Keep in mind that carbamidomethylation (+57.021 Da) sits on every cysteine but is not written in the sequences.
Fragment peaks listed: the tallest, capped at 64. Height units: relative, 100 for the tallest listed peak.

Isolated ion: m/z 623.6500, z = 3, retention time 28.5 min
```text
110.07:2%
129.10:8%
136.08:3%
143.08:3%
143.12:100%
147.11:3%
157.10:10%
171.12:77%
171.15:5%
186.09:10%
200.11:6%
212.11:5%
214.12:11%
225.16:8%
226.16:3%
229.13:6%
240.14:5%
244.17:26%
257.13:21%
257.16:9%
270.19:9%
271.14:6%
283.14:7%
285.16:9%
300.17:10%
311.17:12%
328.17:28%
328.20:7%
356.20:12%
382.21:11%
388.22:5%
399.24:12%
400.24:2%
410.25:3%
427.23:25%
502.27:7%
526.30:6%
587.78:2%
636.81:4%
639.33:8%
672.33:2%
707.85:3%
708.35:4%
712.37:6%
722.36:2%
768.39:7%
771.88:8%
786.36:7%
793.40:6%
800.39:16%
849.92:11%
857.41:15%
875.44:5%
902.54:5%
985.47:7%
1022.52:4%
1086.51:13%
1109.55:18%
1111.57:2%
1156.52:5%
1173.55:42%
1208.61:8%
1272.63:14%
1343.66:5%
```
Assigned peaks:
m/z 147.11: y1 +K
m/z 244.17: y2 +P
m/z 388.22: y4 +GS
m/z 502.27: y5 +N
m/z 639.33: y6 +H
m/z 786.36: y7 +M[Oxidation]
m/z 857.41: y8 +A
m/z 985.47: y9 +Q
m/z 1086.51: y10 +T
m/z 1173.55: y11 +S
m/z 1272.63: y12 +V
m/z 636.81: y12++
m/z 1343.66: y13 +A
m/z 672.33: y13++
m/z 707.85: y14++ +A
m/z 771.88: y16++ +GA
m/z 800.39: y17++ +G
m/z 849.92: y18++ +V
m/z 171.12: b2 +AV
m/z 270.19: b3 +V
m/z 526.30: b7
m/z 129.10: y1-H2O
m/z 226.16: y2-H2O
m/z 157.10: y3-H2O++
m/z 793.40: y8-CH4SO
m/z 1022.52: y10-CH4SO
m/z 1109.55: y11-CH4SO
m/z 1156.52: y11-NH3
m/z 1208.61: y12-CH4SO
m/z 143.12: a2
m/z 143.08: AA internal
m/z 186.09: GGA internal
m/z 200.11: QA internal
m/z 214.12: VGG internal
m/z 257.13: GGAA internal
m/z 271.14: GAAA internal
m/z 285.16: VGGA internal
m/z 110.07: Imm-H
m/z 708.35: y14++ M+1
Shortlist:
- AVVGGAAAVSTQAM[Oxidation]HNGSPK, probability 99%
Modifications: oxidation on M14
Mass error: +3.8 ppm
Bond coverage: 16 of 19
Protein match: Leucine-rich repeat and calponin homology domain-containing protein 4 (LRCH4, O75427)
Organism: Homo sapiens
Observed mass: 1867.928 Da

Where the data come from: The sample was sourced from Homo sapiens. The digesting enzyme was trypsin. The technique used to fragment the peptides was HCD.